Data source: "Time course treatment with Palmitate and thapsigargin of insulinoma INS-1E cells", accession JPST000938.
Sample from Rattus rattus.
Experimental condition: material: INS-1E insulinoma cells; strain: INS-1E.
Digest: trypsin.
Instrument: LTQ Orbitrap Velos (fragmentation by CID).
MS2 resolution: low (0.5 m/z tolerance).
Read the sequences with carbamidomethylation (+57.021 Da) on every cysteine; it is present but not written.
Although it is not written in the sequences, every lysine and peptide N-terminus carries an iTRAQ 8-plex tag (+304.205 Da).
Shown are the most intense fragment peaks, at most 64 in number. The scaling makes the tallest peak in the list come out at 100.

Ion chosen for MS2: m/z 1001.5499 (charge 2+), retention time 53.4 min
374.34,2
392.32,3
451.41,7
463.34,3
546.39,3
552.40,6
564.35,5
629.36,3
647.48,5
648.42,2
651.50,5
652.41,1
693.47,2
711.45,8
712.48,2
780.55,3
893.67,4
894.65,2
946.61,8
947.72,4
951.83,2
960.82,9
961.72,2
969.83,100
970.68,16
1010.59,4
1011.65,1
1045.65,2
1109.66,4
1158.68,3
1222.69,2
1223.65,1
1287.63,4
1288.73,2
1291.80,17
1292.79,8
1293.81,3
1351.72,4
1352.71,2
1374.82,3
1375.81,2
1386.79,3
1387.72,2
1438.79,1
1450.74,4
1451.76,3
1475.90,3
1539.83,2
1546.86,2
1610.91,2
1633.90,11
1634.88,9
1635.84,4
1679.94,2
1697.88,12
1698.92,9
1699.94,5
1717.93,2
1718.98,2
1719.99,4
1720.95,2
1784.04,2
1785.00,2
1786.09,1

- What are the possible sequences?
  SATM[Oxidation]PSDVLEVTK (firm)

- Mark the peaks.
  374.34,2 ?
392.32,3 b1
451.41,7 y1
463.34,3 b2
546.39,3 b3-H2O
552.40,6 y2
564.35,5 b3
629.36,3 ?
647.48,5 ?
648.42,2 ?
651.50,5 y3
652.41,1 y3 M+1
693.47,2 b4-H2O
711.45,8 b4
712.48,2 b4 M+1
780.55,3 y4
893.67,4 y5
894.65,2 y5 M+1
946.61,8 ?
947.72,4 ?
951.83,2 ?
960.82,9 ?
961.72,2 ?
969.83,100 ?
970.68,16 ?
1010.59,4 b7
1011.65,1 b7 M+1
1045.65,2 ?
1109.66,4 b8
1158.68,3 ?
1222.69,2 b9
1223.65,1 b9 M+1
1287.63,4 ?
1288.73,2 ?
1291.80,17 y9
1292.79,8 y9 M+1
1293.81,3 ?
1351.72,4 b10
1352.71,2 b10 M+1
1374.82,3 ?
1375.81,2 ?
1386.79,3 ?
1387.72,2 ?
1438.79,1 ?
1450.74,4 b11
1451.76,3 b11 M+1
1475.90,3 ?
1539.83,2 ?
1546.86,2 ?
1610.91,2 ?
1633.90,11 ?
1634.88,9 ?
1635.84,4 ?
1679.94,2 ?
1697.88,12 ?
1698.92,9 ?
1699.94,5 ?
1717.93,2 ?
1718.98,2 ?
1719.99,4 ?
1720.95,2 ?
1784.04,2 ?
1785.00,2 ?
1786.09,1 ?

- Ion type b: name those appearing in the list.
  b1, b2, b3, b4, b7, b8, b9, b10 and b11.

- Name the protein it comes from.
  RNA helicase (Eif4a1, F7F7A6, Rattus norvegicus), residues 218 to 230 (shared; other genes: 1).

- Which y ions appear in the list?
  y1, y2, y3, y4, y5 and y9.